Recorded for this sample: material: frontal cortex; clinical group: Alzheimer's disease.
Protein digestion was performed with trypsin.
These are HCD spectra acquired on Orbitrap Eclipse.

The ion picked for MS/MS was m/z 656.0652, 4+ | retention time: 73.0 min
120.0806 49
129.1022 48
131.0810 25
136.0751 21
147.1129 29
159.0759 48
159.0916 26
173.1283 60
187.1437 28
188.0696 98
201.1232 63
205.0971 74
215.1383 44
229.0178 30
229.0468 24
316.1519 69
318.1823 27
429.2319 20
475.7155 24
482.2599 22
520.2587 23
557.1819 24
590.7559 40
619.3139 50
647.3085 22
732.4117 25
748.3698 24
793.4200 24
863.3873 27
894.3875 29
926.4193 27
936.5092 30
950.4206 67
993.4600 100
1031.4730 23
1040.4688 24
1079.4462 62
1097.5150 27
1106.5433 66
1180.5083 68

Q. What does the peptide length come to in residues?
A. Number of residues: 23.

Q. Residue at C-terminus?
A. The residue is lysine (K).

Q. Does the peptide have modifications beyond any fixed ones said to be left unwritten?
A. No reportable modification.

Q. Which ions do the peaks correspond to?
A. 147.11 -> y1 +K | 482.26 -> y4 +FST | 619.31 -> y5 +H | 748.37 -> y6 +E | 863.39 -> y7 +D | 950.42 -> y8 +S | 475.72 -> y8^2 | 1079.45 -> y9 +E | 1180.51 -> y10 +T | 590.76 -> y10^2 | 647.31 -> y11^2 +L | 926.42 -> y16^2 | 1040.47 -> y18^2 +EV | 201.12 -> b2 +LS | 316.15 -> b3 +D | 429.23 -> b4 +L | 129.10 -> y1-H2O | 159.09 -> y3-H2O^2 | 1031.47 -> y18-H2O^2 | 993.46 -> b18-NH3^2 | 173.13 -> a2 | 187.14 -> int(LT-CO) | 215.14 -> int(LT) | 120.08 -> imm(F)

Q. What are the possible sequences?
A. LSDLLEVDKDEALTESDEHFSTK - very high, 99%

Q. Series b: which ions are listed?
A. b2, b3 and b4.